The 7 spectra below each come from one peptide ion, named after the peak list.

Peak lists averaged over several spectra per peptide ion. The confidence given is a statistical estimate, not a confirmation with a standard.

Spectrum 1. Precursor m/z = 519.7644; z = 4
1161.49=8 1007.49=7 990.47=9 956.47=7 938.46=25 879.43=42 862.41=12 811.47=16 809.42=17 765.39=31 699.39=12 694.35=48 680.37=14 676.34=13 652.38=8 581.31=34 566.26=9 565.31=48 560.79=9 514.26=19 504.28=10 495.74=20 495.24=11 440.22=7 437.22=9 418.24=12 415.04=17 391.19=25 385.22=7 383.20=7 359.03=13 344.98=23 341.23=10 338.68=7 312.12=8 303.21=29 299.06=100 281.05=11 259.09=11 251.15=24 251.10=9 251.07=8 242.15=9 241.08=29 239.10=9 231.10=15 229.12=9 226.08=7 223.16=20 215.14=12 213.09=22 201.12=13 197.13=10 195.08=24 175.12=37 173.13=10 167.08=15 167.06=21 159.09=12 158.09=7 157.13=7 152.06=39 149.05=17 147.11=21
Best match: EEALRVEELQNAEFDRK, 99%
Theoretical neutral mass: 2075.0283 Da; Bond coverage: 10 of 16
Peaks accounted for:
1161.49=8 [?] 1007.49=7 [y8] 990.47=9 [y8-NH3] 956.47=7 [b8] 938.46=25 [b8-H2O] 879.43=42 [y7] 862.41=12 [y7-NH3] 811.47=16 [?] 809.42=17 [b7-H2O] 765.39=31 [y6] 699.39=12 [?] 694.35=48 [y5] 680.37=14 [b6-H2O] 676.34=13 [y5-H2O] 652.38=8 [?] 581.31=34 [b5-H2O] 566.26=9 [?] 565.31=48 [y4] 560.79=9 [y9²⁺] 514.26=19 [internal-RVEE] 504.28=10 [?] 495.74=20 [y8-NH3²⁺] 495.24=11 [y8-H2O²⁺] 440.22=7 [y7²⁺] 437.22=9 [?] 418.24=12 [y3] 415.04=17 [?] 391.19=25 [?] 385.22=7 [internal-RVE] 383.20=7 [y6²⁺] 359.03=13 [?] 344.98=23 [?] 341.23=10 [internal-ALR] 338.68=7 [y5-H2O²⁺] 312.12=8 [b3-H2O] 303.21=29 [y2] 299.06=100 [?] 281.05=11 [?] 259.09=11 [b2] 251.15=24 [?] 251.10=9 [?] 251.07=8 [?] 242.15=9 [internal-LQ] 241.08=29 [b2-H2O] 239.10=9 [?] 231.10=15 [a2] 229.12=9 [internal-VE] 226.08=7 [?] 223.16=20 [?] 215.14=12 [?] 213.09=22 [?] 201.12=13 [internal-VE-CO] 197.13=10 [?] 195.08=24 [?] 175.12=37 [?] 173.13=10 [?] 167.08=15 [?] 167.06=21 [?] 159.09=12 [?] 158.09=7 [?] 157.13=7 [?] 152.06=39 [?] 149.05=17 [?] 147.11=21 [y1]

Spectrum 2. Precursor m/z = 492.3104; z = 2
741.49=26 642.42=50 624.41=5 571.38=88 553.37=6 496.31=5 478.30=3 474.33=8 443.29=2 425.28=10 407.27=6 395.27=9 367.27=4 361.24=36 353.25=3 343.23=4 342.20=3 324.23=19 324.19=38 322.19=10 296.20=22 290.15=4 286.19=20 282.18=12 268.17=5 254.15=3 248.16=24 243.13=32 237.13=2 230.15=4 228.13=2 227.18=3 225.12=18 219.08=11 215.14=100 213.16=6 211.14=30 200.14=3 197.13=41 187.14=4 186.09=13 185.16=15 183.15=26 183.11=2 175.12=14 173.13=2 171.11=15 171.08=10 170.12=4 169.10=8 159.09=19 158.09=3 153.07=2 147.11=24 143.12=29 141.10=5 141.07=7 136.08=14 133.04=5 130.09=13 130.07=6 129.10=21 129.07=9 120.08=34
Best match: ELVAPILTK, 99%
Theoretical neutral mass: 982.6063 Da; Bond coverage: 7 of 8
Peaks accounted for:
741.49=26 [y7] 642.42=50 [y6] 624.41=5 [y6-H2O] 571.38=88 [y5] 553.37=6 [y5-H2O] 496.31=5 [?] 478.30=3 [?] 474.33=8 [y4] 443.29=2 [?] 425.28=10 [internal-PILT] 407.27=6 [?] 395.27=9 [internal-APIL] 367.27=4 [?] 361.24=36 [y3] 353.25=3 [?] 343.23=4 [y3-H2O] 342.20=3 [b3] 324.23=19 [internal-PIL] 324.19=38 [b3-H2O] 322.19=10 [?] 296.20=22 [?] 290.15=4 [?] 286.19=20 [y5²⁺] 282.18=12 [internal-API] 268.17=5 [internal-VAP] 254.15=3 [?] 248.16=24 [y2] 243.13=32 [b2] 237.13=2 [?] 230.15=4 [y2-H2O] 228.13=2 [?] 227.18=3 [internal-IL] 225.12=18 [b2-H2O] 219.08=11 [?] 215.14=100 [a2] 213.16=6 [internal-LV] 211.14=30 [internal-PI] 200.14=3 [?] 197.13=41 [?] 187.14=4 [?] 186.09=13 [?] 185.16=15 [internal-LV-CO] 183.15=26 [internal-PI-CO] 183.11=2 [?] 175.12=14 [?] 173.13=2 [?] 171.11=15 [internal-VA] 171.08=10 [?] 170.12=4 [?] 169.10=8 [internal-AP] 159.09=19 [?] 158.09=3 [?] 153.07=2 [?] 147.11=24 [y1] 143.12=29 [internal-VA-CO] 141.10=5 [internal-AP-CO] 141.07=7 [?] 136.08=14 [?] 133.04=5 [?] 130.09=13 [y1-NH3] 130.07=6 [?] 129.10=21 [y1-H2O] 129.07=9 [?] 120.08=34 [?]

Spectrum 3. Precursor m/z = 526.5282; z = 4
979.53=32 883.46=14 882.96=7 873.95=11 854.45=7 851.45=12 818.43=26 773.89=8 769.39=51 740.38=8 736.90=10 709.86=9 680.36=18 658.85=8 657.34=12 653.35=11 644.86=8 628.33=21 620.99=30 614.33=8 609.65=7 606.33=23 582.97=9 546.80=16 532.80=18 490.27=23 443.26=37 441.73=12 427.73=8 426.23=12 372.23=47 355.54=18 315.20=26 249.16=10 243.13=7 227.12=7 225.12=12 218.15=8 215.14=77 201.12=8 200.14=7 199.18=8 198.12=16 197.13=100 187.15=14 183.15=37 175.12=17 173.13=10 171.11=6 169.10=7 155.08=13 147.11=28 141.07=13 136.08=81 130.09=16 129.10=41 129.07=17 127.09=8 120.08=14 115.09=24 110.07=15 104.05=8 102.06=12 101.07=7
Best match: ELPQYIKDHPIYYAGPAK, 99%
Theoretical neutral mass: 2102.0837 Da; Bond coverage: 13 of 17
Peaks accounted for:
979.53=32 [y9] 883.46=14 [?] 882.96=7 [?] 873.95=11 [y15-NH3²⁺] 854.45=7 [?] 851.45=12 [?] 818.43=26 [y14²⁺] 773.89=8 [?] 769.39=51 [y7] 740.38=8 [b12-H2O²⁺] 736.90=10 [y13²⁺] 709.86=9 [?] 680.36=18 [y12²⁺] 658.85=8 [b11-H2O²⁺] 657.34=12 [?] 653.35=11 [?] 644.86=8 [?] 628.33=21 [?] 620.99=30 [y16³⁺] 614.33=8 [?] 609.65=7 [?] 606.33=23 [y6] 582.97=9 [?] 546.80=16 [?] 532.80=18 [?] 490.27=23 [y9²⁺] 443.26=37 [y5] 441.73=12 [y15⁴⁺] 427.73=8 [?] 426.23=12 [?] 372.23=47 [y4] 355.54=18 [?] 315.20=26 [y3] 249.16=10 [?] 243.13=7 [b2] 227.12=7 [?] 225.12=12 [b2-H2O] 218.15=8 [y2] 215.14=77 [a2] 201.12=8 [y2-NH3] 200.14=7 [y2-H2O] 199.18=8 [?] 198.12=16 [?] 197.13=100 [?] 187.15=14 [?] 183.15=37 [?] 175.12=17 [?] 173.13=10 [?] 171.11=6 [?] 169.10=7 [internal-PA] 155.08=13 [internal-GP] 147.11=28 [y1] 141.07=13 [?] 136.08=81 [immonium Y] 130.09=16 [y1-NH3] 129.10=41 [y1-H2O] 129.07=17 [internal-AG] 127.09=8 [internal-GP-CO] 120.08=14 [?] 115.09=24 [?] 110.07=15 [immonium H] 104.05=8 [?] 102.06=12 [a1] 101.07=7 [immonium Q]

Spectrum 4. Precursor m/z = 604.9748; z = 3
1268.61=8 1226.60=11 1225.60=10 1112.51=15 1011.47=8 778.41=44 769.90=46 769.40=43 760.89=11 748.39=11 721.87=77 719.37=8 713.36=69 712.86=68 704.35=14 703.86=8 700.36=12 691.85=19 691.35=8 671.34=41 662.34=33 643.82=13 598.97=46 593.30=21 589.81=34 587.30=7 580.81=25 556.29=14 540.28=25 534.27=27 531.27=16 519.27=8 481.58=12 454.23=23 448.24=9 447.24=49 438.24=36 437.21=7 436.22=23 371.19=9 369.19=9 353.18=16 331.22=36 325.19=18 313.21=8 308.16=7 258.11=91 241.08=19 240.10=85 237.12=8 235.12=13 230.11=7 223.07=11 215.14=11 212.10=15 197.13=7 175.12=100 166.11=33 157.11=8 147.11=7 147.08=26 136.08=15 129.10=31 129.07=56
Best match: EQITYVADRPGHDRR, 99%
Theoretical neutral mass: 1811.9027 Da; Bond coverage: 10 of 14
Peaks accounted for:
1268.61=8 [?] 1226.60=11 [?] 1225.60=10 [?] 1112.51=15 [?] 1011.47=8 [?] 778.41=44 [y13²⁺] 769.90=46 [y13-NH3²⁺] 769.40=43 [y13-H2O²⁺] 760.89=11 [?] 748.39=11 [?] 721.87=77 [y12²⁺] 719.37=8 [y6-H2O] 713.36=69 [y12-NH3²⁺] 712.86=68 [y12-H2O²⁺] 704.35=14 [?] 703.86=8 [?] 700.36=12 [?] 691.85=19 [?] 691.35=8 [?] 671.34=41 [y11²⁺] 662.34=33 [y11-H2O²⁺] 643.82=13 [?] 598.97=46 [precursor-H2O³⁺] 593.30=21 [?] 589.81=34 [y10²⁺] 587.30=7 [b10²⁺] 580.81=25 [y10-H2O²⁺] 556.29=14 [?] 540.28=25 [y9²⁺] 534.27=27 [?] 531.27=16 [y9-H2O²⁺] 519.27=8 [y13³⁺] 481.58=12 [y12³⁺] 454.23=23 [b4-H2O] 448.24=9 [internal-RPGH] 447.24=49 [y7²⁺] 438.24=36 [y7-H2O²⁺] 437.21=7 [?] 436.22=23 [?] 371.19=9 [b3] 369.19=9 [y6²⁺] 353.18=16 [b3-H2O] 331.22=36 [y2] 325.19=18 [?] 313.21=8 [y2-H2O] 308.16=7 [?] 258.11=91 [b2] 241.08=19 [b2-NH3] 240.10=85 [b2-H2O] 237.12=8 [?] 235.12=13 [?] 230.11=7 [a2] 223.07=11 [?] 215.14=11 [internal-IT] 212.10=15 [?] 197.13=7 [internal-IT-H2O] 175.12=100 [y1] 166.11=33 [y2²⁺] 157.11=8 [y1-H2O] 147.11=7 [?] 147.08=26 [?] 136.08=15 [immonium Y] 129.10=31 [?] 129.07=56 [?]

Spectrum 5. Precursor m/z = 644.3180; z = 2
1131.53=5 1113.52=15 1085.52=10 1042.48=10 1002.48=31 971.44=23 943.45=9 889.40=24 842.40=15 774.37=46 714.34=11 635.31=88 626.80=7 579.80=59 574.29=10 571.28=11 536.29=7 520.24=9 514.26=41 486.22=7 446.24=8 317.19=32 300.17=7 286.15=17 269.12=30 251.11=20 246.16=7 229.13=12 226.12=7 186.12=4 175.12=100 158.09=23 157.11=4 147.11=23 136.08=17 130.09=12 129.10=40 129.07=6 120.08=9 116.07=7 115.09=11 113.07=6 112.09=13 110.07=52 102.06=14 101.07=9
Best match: ERLDEAQEAAR, 99%
Theoretical neutral mass: 1286.6215 Da; Bond coverage: 9 of 10
Peaks accounted for:
1131.53=5 [?] 1113.52=15 [b10] 1085.52=10 [a10] 1042.48=10 [b9] 1002.48=31 [y9] 971.44=23 [b8] 943.45=9 [a8] 889.40=24 [y8] 842.40=15 [b7] 774.37=46 [y7] 714.34=11 [b6] 635.31=88 [precursor-H2O²⁺] 626.80=7 [?] 579.80=59 [y10²⁺] 574.29=10 [y5] 571.28=11 [y10-NH3²⁺] 536.29=7 [?] 520.24=9 [?] 514.26=41 [b4] 486.22=7 [b8²⁺] 446.24=8 [y4] 317.19=32 [y3] 300.17=7 [y3-NH3] 286.15=17 [b2] 269.12=30 [b2-NH3] 251.11=20 [?] 246.16=7 [y2] 229.13=12 [y2-NH3] 226.12=7 [?] 186.12=4 [?] 175.12=100 [y1] 158.09=23 [y1-NH3] 157.11=4 [y1-H2O] 147.11=23 [?] 136.08=17 [?] 130.09=12 [?] 129.10=40 [?] 129.07=6 [?] 120.08=9 [?] 116.07=7 [?] 115.09=11 [?] 113.07=6 [?] 112.09=13 [immonium R-NH3] 110.07=52 [?] 102.06=14 [a1] 101.07=9 [immonium Q]

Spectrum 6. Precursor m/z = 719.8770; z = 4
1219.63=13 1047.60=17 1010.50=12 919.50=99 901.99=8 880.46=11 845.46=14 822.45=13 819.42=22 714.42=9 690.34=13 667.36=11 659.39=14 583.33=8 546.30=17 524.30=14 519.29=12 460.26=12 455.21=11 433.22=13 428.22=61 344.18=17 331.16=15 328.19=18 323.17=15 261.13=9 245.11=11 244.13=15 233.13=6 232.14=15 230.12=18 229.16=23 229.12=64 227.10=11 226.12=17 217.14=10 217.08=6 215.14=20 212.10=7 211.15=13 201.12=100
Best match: DLVVDM(+15.99)THFIESLEAIKPYIIGNSR, 90%
Theoretical neutral mass: 2875.4790 Da; Bond coverage: 8 of 24
Peaks accounted for:
1219.63=13 [?] 1047.60=17 [y9] 1010.50=12 [b9-CH4SO] 919.50=99 [y8] 901.99=8 [?] 880.46=11 [?] 845.46=14 [?] 822.45=13 [y7] 819.42=22 [?] 714.42=9 [?] 690.34=13 [?] 667.36=11 [?] 659.39=14 [y6] 583.33=8 [?] 546.30=17 [y5] 524.30=14 [y9²⁺] 519.29=12 [?] 460.26=12 [y8²⁺] 455.21=11 [b8-H2O²⁺] 433.22=13 [y4] 428.22=61 [?] 344.18=17 [?] 331.16=15 [?] 328.19=18 [b3] 323.17=15 [?] 261.13=9 [internal-PY] 245.11=11 [?] 244.13=15 [?] 233.13=6 [internal-PY-CO] 232.14=15 [?] 230.12=18 [?] 229.16=23 [?] 229.12=64 [b2] 227.10=11 [?] 226.12=17 [?] 217.14=10 [?] 217.08=6 [internal-ES] 215.14=20 [?] 212.10=7 [?] 211.15=13 [?] 201.12=100 [a2]

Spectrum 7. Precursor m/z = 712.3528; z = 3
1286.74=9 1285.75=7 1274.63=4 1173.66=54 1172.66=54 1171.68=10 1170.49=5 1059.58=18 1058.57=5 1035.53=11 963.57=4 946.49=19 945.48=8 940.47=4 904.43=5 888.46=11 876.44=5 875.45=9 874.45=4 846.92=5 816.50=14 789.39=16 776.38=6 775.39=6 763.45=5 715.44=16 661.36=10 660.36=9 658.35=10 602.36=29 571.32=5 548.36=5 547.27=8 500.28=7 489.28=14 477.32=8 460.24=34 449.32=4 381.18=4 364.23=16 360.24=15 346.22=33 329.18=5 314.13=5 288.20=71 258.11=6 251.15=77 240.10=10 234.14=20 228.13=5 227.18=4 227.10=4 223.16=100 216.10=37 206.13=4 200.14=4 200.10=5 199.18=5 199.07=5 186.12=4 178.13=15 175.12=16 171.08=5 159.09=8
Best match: EQWGKLTDDDMTIIEGKR, 90%
Theoretical neutral mass: 2134.0365 Da; Bond coverage: 7 of 17
Peaks accounted for:
1286.74=9 [?] 1285.75=7 [?] 1274.63=4 [?] 1173.66=54 [?] 1172.66=54 [?] 1171.68=10 [?] 1170.49=5 [?] 1059.58=18 [?] 1058.57=5 [?] 1035.53=11 [?] 963.57=4 [?] 946.49=19 [?] 945.48=8 [?] 940.47=4 [?] 904.43=5 [?] 888.46=11 [?] 876.44=5 [?] 875.45=9 [?] 874.45=4 [?] 846.92=5 [?] 816.50=14 [y7] 789.39=16 [?] 776.38=6 [?] 775.39=6 [?] 763.45=5 [?] 715.44=16 [y6] 661.36=10 [?] 660.36=9 [?] 658.35=10 [?] 602.36=29 [y5] 571.32=5 [?] 548.36=5 [?] 547.27=8 [?] 500.28=7 [?] 489.28=14 [y4] 477.32=8 [?] 460.24=34 [?] 449.32=4 [?] 381.18=4 [?] 364.23=16 [?] 360.24=15 [y3] 346.22=33 [?] 329.18=5 [?] 314.13=5 [?] 288.20=71 [?] 258.11=6 [b2] 251.15=77 [?] 240.10=10 [b2-H2O] 234.14=20 [?] 228.13=5 [?] 227.18=4 [?] 227.10=4 [?] 223.16=100 [?] 216.10=37 [?] 206.13=4 [?] 200.14=4 [?] 200.10=5 [?] 199.18=5 [?] 199.07=5 [?] 186.12=4 [?] 178.13=15 [?] 175.12=16 [y1] 171.08=5 [?] 159.09=8 [immonium W]

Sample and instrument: The biological source of the sample is Escherichia coli. Fragmentation technique: HCD.